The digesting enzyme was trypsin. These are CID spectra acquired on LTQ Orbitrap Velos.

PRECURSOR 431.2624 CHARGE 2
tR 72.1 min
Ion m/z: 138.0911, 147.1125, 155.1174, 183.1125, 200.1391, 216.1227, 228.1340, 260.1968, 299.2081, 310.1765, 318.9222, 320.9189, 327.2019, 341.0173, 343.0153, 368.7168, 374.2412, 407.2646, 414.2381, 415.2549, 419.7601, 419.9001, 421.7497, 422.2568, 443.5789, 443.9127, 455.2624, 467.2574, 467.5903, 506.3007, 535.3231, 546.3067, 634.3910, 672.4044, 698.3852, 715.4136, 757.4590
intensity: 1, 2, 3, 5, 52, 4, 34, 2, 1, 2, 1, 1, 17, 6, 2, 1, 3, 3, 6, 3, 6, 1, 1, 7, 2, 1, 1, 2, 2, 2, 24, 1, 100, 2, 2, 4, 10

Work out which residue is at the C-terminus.
Lysine (K)

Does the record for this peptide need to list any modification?
None to report.

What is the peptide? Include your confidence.
NLVQFLK - secure

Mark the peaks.
147.1125 (y1), 200.1391 (a2), 228.1340 (b2), 260.1968 (y2), 299.2081 (a3), 310.1765 (b3-17), 327.2019 (b3), 374.2412 (y6(2+)), 407.2646 (y3), 422.2568 (precursor-18(2+)), 455.2624 (b4), 535.3231 (y4), 634.3910 (y5), 698.3852 (b6-17), 715.4136 (b6)

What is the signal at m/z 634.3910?
That's y5 at m/z 634.3910, in other words the last 5 residues (VQFLK), charge 1+.

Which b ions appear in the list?
b2, b3, b4 and b6.